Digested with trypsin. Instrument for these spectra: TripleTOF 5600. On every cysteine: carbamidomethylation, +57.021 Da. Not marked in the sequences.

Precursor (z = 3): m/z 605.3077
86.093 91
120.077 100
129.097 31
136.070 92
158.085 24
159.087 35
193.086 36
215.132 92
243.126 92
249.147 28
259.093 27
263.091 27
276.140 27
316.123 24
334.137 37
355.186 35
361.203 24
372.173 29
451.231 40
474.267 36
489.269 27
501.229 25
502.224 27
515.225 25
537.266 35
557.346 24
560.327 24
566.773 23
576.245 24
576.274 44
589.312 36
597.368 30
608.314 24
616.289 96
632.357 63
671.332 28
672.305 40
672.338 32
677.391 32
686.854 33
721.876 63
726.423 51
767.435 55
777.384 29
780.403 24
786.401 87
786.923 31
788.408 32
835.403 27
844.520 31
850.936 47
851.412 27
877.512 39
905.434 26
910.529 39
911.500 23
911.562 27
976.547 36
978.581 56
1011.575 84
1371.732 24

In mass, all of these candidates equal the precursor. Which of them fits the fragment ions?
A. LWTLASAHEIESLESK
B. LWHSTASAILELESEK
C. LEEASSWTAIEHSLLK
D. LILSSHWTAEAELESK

The answer is C, LEEASSWTAIEHSLLK.

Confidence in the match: near certain
Assignments: 372.173 b3; 597.368 y5; 721.876 y13²⁺; 786.401 y14²⁺; 910.529 y8; 1011.575 y9